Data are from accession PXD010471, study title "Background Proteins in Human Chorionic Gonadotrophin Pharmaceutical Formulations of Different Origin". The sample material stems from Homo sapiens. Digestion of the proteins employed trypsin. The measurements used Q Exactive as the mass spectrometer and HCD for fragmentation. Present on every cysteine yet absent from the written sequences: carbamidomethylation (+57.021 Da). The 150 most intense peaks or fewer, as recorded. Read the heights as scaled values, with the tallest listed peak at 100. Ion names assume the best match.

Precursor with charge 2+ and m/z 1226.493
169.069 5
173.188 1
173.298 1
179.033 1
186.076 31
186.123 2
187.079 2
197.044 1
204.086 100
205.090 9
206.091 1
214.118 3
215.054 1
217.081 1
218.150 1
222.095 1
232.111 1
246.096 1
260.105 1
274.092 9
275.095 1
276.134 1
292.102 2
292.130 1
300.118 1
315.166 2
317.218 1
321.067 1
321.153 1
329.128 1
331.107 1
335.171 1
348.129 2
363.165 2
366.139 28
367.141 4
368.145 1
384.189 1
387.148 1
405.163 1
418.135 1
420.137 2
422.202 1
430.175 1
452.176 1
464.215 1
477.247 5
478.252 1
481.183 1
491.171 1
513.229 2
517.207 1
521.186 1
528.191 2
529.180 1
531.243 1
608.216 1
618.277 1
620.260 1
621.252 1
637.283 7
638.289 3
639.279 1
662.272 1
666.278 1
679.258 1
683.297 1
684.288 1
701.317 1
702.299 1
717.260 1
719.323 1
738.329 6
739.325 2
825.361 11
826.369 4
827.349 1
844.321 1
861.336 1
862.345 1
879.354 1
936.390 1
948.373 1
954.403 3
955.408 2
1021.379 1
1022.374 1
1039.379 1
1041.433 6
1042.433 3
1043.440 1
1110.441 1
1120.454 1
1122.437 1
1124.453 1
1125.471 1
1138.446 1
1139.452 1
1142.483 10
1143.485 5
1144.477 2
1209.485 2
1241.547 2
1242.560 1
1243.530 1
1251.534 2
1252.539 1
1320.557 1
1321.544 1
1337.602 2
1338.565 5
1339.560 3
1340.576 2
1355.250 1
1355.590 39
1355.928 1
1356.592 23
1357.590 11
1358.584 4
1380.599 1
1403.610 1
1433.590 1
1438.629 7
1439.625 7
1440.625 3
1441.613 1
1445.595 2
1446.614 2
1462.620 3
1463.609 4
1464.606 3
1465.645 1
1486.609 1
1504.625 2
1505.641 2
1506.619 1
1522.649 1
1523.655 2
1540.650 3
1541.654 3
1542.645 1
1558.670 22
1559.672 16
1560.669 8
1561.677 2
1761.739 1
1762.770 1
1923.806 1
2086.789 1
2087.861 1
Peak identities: [(477.247, "y4"), (637.283, "y5 +C"), (738.329, "y6 +T"), (825.361, "y7 +S"), (954.403, "y8 +E"), (1041.433, "y9 +S"), (1142.483, "y10 +T"), (1241.547, "y11 +V"), (214.118, "b2 +NV"), (315.166, "b3 +T"), (1209.485, "b11"), (513.229, "b5-H2O"), (186.123, "a2"), (186.076, "ox HexNAc-H2O"), (204.086, "ox HexNAc"), (366.139, "ox HexHexNAc"), (528.191, "ox Hex2HexNAc"), (1355.590, "Y0"), (1558.670, "Y1"), (1761.739, "Y2"), (217.081, "SE internal"), (232.111, "CV-CO internal"), (260.105, "CV internal"), (321.067, "CC internal"), (405.163, "TSES internal"), (420.137, "CCV internal"), (491.171, "CCVA internal"), (521.186, "TCCV internal"), (187.079, "ox HexNAc-H2O iso1"), (205.090, "ox HexNAc iso1"), (206.091, "ox HexNAc iso2"), (367.141, "ox HexHexNAc iso1"), (368.145, "ox HexHexNAc iso2"), (478.252, "y4 iso1"), (638.289, "y5 iso1"), (826.369, "y7 iso1"), (955.408, "y8 iso1"), (1042.433, "y9 iso1"), (1043.440, "y9 iso2"), (1143.485, "y10 iso1"), (1242.560, "y11 iso1"), (1356.592, "Y0 iso1"), (1357.590, "Y0 iso2"), (1358.584, "Y0 iso3"), (1559.672, "Y1 iso1"), (1560.669, "Y1 iso2"), (1561.677, "Y1 iso3")]
Match: NVTSESTCCVAK with an N-glycan of about 1095 Da, composition not settled, taking the precursor as the M+1 isotope peak (prob. 0.90)